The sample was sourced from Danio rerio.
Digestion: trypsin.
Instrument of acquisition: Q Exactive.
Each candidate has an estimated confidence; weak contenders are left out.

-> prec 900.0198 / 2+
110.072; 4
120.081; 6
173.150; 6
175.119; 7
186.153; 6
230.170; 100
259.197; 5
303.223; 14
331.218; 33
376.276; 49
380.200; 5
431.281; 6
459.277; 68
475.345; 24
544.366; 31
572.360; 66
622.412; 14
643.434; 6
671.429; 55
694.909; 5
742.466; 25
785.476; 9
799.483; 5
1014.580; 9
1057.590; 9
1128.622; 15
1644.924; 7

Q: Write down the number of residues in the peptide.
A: Peptide length = 12 residues.

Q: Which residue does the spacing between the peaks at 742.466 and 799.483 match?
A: With a residue mass of 57.021, glycine (G) matches the gap of 57.017.

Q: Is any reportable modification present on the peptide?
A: Reportable modification: yes; a TMT 6/10/11-plex tag on the N-terminus and a TMT 6/10/11-plex tag on K12.

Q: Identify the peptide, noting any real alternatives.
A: [TMT6plex]-TQLVAGTNYFVK[TMT6plex]
Confidence in the match: 99%
Other candidates: none

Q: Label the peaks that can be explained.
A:
230.170	tag ion
459.277	b2
572.360	b3
671.429	b4
376.276	y1
331.218	b1
544.366	a3
742.466	b5
475.345	y2
1128.622	y8
622.412	y3
303.223	a1
1014.580	b8
1057.590	y7
785.476	y4
643.434	a4
431.281	a2
120.081	Imm-F
799.483	b6

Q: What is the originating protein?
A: Cystatin-B (cst14a.2, A7MCL7), residues 47 to 58.

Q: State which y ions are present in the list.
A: y1, y2, y3, y4, y7 and y8.